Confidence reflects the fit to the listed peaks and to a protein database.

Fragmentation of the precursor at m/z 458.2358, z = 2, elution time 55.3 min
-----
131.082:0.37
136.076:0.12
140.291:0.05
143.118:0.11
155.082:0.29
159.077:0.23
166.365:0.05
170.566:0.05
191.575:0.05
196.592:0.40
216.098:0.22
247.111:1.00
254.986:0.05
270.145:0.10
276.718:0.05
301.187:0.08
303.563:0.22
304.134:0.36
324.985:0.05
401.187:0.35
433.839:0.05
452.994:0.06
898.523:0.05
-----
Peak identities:
- 247.111: y(2) +PM
- 304.134: y(3) +G
- 401.187: y(4) +P
- 159.077: b(2) +SA
- 216.098: b(3) +G
- 131.082: a(2)
- 155.082: int PG
Possible identities:
1. SAGISVPGPM, 99%
PTMs: none | Molecular formula: C39H66N10O13S | Theoretical neutral mass: 914.4532 Da | Precursor error: +4.2 ppm | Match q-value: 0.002 | From protein: Collagen type I alpha 1 chain (COL1A1, A0A9L0RB71) | Protein's organism: Equus caballus | Observed mass: 914.457 Da | Order not shown by the fragments: S1-A2, I4-V6, P9-M10

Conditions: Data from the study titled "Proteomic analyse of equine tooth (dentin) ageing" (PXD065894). The sample originates from Equus caballus. Digestion of the proteins employed trypsin. The data come from Q Exactive HF.